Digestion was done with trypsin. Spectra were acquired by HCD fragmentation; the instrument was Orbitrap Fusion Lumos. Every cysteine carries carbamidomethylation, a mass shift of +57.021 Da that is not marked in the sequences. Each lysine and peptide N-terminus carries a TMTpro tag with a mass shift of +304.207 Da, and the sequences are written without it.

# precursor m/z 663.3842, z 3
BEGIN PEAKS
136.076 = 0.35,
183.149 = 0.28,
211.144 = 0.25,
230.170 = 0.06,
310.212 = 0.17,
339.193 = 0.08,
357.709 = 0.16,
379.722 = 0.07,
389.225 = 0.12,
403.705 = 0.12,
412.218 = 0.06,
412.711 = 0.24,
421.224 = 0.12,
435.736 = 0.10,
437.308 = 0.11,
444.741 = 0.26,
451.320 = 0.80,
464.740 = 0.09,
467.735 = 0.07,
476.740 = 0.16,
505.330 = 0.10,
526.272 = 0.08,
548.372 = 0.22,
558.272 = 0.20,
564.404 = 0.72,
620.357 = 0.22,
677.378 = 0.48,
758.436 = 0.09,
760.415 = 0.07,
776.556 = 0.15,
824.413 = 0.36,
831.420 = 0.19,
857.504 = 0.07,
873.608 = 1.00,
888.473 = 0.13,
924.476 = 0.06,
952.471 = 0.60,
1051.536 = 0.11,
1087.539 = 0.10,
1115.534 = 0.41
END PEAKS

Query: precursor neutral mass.
Neutral mass = 3 × (m/z − 1.00728) = 1987.131 Da.

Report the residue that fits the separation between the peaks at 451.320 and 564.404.
It works out to 113.084, which fits leucine or isoleucine (L/I) (residue mass 113.084).

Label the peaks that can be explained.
{"136.076": "imm Y", "183.149": "internal-PI-CO", "211.144": "internal-PI", "310.212": "internal-PIV", "437.308": "y5^2+", "451.320": "y1", "505.330": "b2", "564.404": "y2", "620.357": "b3", "677.378": "b4", "760.415": "b5-CH4SO", "776.556": "y4", "824.413": "b5", "873.608": "y5", "888.473": "b6-CH4SO", "924.476": "a6", "952.471": "b6", "1051.536": "b7-CH4SO", "1087.539": "a7", "1115.534": "b7"}

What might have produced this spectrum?
1. SIDGM(+15.99)QYPIVIK - firm

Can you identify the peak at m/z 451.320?
The identity of the m/z 451.320 peak is y1: the last residue (K), charge 1+.

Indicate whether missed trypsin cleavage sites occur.
No missed sites.